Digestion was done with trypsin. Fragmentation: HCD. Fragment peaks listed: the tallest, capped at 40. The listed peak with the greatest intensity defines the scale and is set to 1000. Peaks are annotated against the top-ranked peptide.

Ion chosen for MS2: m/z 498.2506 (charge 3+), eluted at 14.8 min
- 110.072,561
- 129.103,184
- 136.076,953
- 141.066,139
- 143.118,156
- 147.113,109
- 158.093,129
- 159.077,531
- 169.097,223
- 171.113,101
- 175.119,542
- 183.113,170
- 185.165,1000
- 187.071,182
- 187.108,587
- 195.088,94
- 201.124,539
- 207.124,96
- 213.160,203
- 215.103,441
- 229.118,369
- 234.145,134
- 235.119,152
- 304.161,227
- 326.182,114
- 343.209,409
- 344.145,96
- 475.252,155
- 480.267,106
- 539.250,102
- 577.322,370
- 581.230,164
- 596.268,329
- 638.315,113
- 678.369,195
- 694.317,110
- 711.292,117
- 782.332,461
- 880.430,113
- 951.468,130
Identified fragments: 175.119 = y1 | 343.209 = y3 | 480.267 = y4 | 577.322 = y5 | 678.369 = y6 | 880.430 = y8 | 951.468 = y9 | 215.103 = b2 | 158.093 = y1-NH3 | 326.182 = y3-NH3 | 187.108 = a2 | 344.145 = internal DVE | 110.072 = imm H
Likeliest peptide: VDVEVASDTPHPAR
Reliability: 0.99
Modifications: none; Monoisotopic mass: 1491.7318 Da; Precursor mass error: -1.2 ppm; Intensity explained: 35%; Precursor neutral mass: 1491.730 Da